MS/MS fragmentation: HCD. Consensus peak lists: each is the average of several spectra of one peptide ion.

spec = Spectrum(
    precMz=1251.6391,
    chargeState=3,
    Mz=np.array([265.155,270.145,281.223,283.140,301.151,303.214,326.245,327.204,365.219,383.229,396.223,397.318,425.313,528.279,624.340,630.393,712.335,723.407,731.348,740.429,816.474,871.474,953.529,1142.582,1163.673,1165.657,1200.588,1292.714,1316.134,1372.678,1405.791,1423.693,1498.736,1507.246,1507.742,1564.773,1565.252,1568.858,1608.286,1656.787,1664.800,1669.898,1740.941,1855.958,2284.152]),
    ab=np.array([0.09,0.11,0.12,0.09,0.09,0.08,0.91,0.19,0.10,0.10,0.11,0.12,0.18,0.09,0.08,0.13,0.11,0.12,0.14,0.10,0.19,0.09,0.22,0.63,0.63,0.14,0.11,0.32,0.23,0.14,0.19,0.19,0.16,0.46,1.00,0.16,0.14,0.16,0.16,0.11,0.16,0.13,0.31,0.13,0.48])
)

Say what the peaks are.
303.214 -> y2; 630.393 -> y5; 816.474 -> y6; 953.529 -> y7; 1163.673 -> y9; 1292.714 -> y10; 1405.791 -> y11; 1568.858 -> y12; 1669.898 -> y13; 1740.941 -> y14; 1855.958 -> y15; 2284.152 -> y19; 1142.582 -> y19++; 1316.134 -> y22++; 1372.678 -> y23++; 1507.246 -> y26++; 1664.800 -> y29++; 326.245 -> b3; 425.313 -> b4; 740.429 -> b7; 1498.736 -> y26-NH3++; 723.407 -> b7-NH3; 397.318 -> a4; 270.145 -> internal PAT; 283.140 -> internal NPA; 301.151 -> internal VNS; 327.204 -> internal LVN; 383.229 -> internal PATI; 1507.742 -> y26++ isotope

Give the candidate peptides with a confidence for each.
#1 VILVNSNPATIMTDPEMADATYIEPIHWEVVRK (confident)

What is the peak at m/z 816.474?
Peak m/z 816.474 -> y6: the last 6 residues (WEVVRK), charge 1+.

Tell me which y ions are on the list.
y2, y5, y6, y7, y9, y10, y11, y12, y13, y14, y15, y19, y22, y23, y26 and y29.